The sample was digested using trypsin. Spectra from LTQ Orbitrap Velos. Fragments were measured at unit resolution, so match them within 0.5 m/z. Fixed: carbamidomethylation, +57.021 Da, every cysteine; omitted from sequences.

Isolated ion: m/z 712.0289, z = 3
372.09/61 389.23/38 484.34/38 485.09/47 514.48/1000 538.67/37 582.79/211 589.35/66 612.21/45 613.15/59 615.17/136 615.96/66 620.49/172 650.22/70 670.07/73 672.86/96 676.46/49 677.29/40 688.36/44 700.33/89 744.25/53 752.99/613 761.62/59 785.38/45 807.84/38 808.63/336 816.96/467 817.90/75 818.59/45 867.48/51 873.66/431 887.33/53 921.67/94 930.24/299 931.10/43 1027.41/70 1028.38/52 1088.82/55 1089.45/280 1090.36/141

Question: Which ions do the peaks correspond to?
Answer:
y4+: 589.35
y5+: 688.36
y8+: 1027.41
y8++: 514.48
y10++: 615.17
y11++: 672.86
y12++: 752.99
y13++: 816.96
y14++: 873.66
y14+++: 582.79
y15+++: 620.49
b3+: 389.23
b3-NH3+: 372.09
b4-NH3+: 485.09
b5-H2O+: 612.21
b5-NH3+: 613.15
b7-H2O+: 887.33
b9-H2O+: 1089.45
y8+ isotope: 1028.38
b9-H2O+ isotope: 1090.36

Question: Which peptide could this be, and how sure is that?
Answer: QFILQCDSDPELVQWKK - very high

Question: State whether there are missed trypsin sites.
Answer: Yes; the enzyme missed 1, after K16.

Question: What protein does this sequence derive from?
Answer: Beta-adrenergic receptor kinase 1 (GRK2, P25098), residues 629 to 645.